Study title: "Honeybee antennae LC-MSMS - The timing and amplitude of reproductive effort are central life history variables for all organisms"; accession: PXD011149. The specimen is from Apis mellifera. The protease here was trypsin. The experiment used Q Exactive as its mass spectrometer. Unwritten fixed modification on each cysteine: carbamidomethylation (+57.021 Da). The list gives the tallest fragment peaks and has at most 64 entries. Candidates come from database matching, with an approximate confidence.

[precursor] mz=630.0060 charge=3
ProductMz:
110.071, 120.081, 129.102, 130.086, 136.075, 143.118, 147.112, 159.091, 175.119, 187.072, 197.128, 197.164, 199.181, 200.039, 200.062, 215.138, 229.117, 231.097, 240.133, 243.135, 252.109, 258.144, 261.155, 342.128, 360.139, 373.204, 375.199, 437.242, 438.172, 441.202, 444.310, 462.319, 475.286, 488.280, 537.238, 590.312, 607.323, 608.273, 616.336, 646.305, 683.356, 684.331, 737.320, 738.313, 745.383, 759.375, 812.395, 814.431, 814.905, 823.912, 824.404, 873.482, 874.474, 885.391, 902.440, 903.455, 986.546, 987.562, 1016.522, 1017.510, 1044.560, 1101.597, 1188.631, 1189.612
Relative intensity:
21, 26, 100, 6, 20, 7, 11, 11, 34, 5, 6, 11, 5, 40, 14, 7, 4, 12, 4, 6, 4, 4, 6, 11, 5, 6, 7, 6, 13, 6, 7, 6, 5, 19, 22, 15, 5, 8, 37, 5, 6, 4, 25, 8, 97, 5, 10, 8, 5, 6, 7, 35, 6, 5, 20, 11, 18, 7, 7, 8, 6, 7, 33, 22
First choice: KIETEVSDLKEQLAER 99%
Theoretical neutral mass: 1886.9949 Da; Precursor mass error: +0.7 ppm; Share of listed intensity explained: 38%; Cleavages seen: 10 of 15; Protein: Myosin heavy chain, non-muscle isoform X1 (412092, A0A7M7GY82); Taxon: Apis mellifera; Observed mass: 1886.996 Da; Residues whose order the peaks leave open: K1-I2, E3-V6, A14-E15
Matched peaks: 175.12 -> y1, 342.13 -> internal ETE-H2O, 360.14 -> internal ETE, 375.20 -> y3, 437.24 -> y7++, 488.28 -> y4, 616.34 -> y5, 683.36 -> b6-NH3, 745.38 -> y6, 814.91 -> y14-H2O++, 823.91 -> y14++, 873.48 -> y7, 902.44 -> b8, 986.55 -> y8, 1101.60 -> y9, 1188.63 -> y10
Looks chimeric with: HNDAVAEMGEQIDTLNK [z=3] - 147.11 -> y1, 252.11 -> b2, 261.16 -> y2, 438.17 -> b4, 475.29 -> y4, 537.24 -> b5, 590.31 -> y5, 737.32 -> b7